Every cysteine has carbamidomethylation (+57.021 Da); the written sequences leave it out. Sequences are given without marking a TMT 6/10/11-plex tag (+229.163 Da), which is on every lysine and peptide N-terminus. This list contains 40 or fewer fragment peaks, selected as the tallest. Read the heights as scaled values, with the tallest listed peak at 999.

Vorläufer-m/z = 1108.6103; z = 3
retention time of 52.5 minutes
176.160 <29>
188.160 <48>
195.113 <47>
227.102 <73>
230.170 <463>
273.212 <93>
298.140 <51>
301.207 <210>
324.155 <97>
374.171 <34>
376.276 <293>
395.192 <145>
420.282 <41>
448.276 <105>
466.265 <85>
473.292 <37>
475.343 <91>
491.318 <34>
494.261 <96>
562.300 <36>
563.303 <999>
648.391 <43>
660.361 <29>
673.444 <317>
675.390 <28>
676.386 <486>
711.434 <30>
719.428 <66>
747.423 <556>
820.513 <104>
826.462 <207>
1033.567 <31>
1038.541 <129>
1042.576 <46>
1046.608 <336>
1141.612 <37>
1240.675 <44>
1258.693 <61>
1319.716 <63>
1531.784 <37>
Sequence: AFDLAPPEAVPQQKDPDPEFPTVK (high)
Modifications: only the fixed ones | Molecular formula: C145[13C]12H242N31[15N]3O44 | Share of listed intensity explained: 92% | Bond coverage: 13 of 23 | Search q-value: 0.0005 | Source protein: Phosphopentomutase (Pgm2, Q7TSV4) | Location: 277-300 | Order not fixed by the main ion series: P6-A9, P11-D15, P16-D17, P18-E19, P21-T22
Annotation: int. PP 195.11 | int. PE 227.10 | tag ion 230.17 | a1 273.21 | int. PEA 298.14 | b1 301.21 | int. PPE 324.16 | int. PEF 374.17 | y1 376.28 | int. APPE 395.19 | a2 420.28 | b2 448.28 | int. KD 473.29 | y2 475.34 | int. PPEAV 494.26 | b3 563.30 | a4 648.39 | y4 673.44 | b4 676.39 | int. PQQK 711.43 | a5 719.43 | b5 747.42 | y5 820.51 | b6-H2O 826.46 | b15 2+ 1033.57 | y14 2+ 1042.58 | y7 1046.61 | b9 1141.61 | b10 1240.68 | y9 1258.69 | b11-H2O 1319.72

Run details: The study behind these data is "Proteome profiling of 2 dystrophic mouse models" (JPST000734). The sample comes from Mus musculus. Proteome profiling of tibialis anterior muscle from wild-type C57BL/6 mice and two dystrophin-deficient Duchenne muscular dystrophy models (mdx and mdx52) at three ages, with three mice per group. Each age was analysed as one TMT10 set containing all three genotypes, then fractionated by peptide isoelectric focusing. The sample: strain: C57BL/6 background; material: tibialis anterior muscle; health: mixed: healthy and Duchenne muscular dystrophy models; time: 80 weeks of age; multiplexed genotypes: wild type, mdx, mdx52 (3 mice each); fraction: IEF fraction 24. Digestion was done with trypsin. Instrument: Q Exactive (fragmentation by HCD).